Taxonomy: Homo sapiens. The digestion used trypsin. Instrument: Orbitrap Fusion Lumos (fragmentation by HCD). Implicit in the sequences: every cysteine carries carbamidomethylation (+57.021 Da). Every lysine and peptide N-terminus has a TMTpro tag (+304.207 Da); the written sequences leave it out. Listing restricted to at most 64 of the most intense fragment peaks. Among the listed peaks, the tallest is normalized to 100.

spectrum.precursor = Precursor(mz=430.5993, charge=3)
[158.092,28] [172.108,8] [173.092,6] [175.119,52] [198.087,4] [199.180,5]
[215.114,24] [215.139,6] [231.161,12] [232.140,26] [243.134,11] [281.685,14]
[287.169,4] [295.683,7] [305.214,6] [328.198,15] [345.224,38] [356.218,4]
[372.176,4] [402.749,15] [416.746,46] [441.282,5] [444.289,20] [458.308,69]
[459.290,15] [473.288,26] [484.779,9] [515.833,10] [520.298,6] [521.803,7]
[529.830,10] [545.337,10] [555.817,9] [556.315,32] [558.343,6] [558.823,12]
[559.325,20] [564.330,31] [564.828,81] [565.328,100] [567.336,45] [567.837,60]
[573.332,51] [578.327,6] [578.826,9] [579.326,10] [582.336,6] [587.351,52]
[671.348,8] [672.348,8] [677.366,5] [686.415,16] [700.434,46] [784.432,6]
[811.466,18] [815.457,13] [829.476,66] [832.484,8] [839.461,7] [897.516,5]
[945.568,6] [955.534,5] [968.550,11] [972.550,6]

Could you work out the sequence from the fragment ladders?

With a charge of 3+, the precursor at m/z 430.5993 amounts to 1288.776 Da as a neutral molecule.

y-ion ladder, read starting at the C-terminus, from H2O plus a proton (19.018):
y1 175.119: +156.101 = R
y2 232.140: +57.021 = G
y3 345.224: +113.084 = L/I
y4 458.308: +113.084 = L/I
y5 587.351: +129.043 = E
y6 700.434: +113.083 = L/I
y7 829.476: +129.042 = E
From the last y ion to the intact peptide (MH+): 460.31 = R with the terminal +304.21

b series read N-terminus first; origin at a proton (1.007):
b 832.484: +831.477 = an unresolved gap
b 945.568: +113.084 = L/I
(MH+ - H2O) less the final b ion: 326.20 = an unresolved gap

matched_peptide = RELELLGR; calculated_mass = 1288.779 Da. The masses do not tell L from I, so that choice is not read from the ladders.

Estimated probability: 99%
Explained peaks:
m/z 175.119: y1+
m/z 232.140: y2+
m/z 345.224: y3+
m/z 458.308: y4+
m/z 587.351: y5+
m/z 700.434: y6+
m/z 829.476: y7+
m/z 231.161: b1++
m/z 295.683: b2++
m/z 832.484: b4+
m/z 416.746: b4++
m/z 945.568: b5+
m/z 473.288: b5++
m/z 529.830: b6++
m/z 558.343: b7++
m/z 158.092: y1-NH3+
m/z 215.114: y2-NH3+
m/z 328.198: y3-NH3+
m/z 441.282: y4-NH3+
m/z 811.466: y7-H2O+
m/z 573.332: b2-NH3+
m/z 287.169: b2-NH3++
m/z 686.415: b3-NH3+
m/z 815.457: b4-NH3+
m/z 215.139: internal EL-CO
m/z 243.134: internal EL
m/z 356.218: internal LEL
m/z 372.176: internal ELE
m/z 305.214: cleaved tag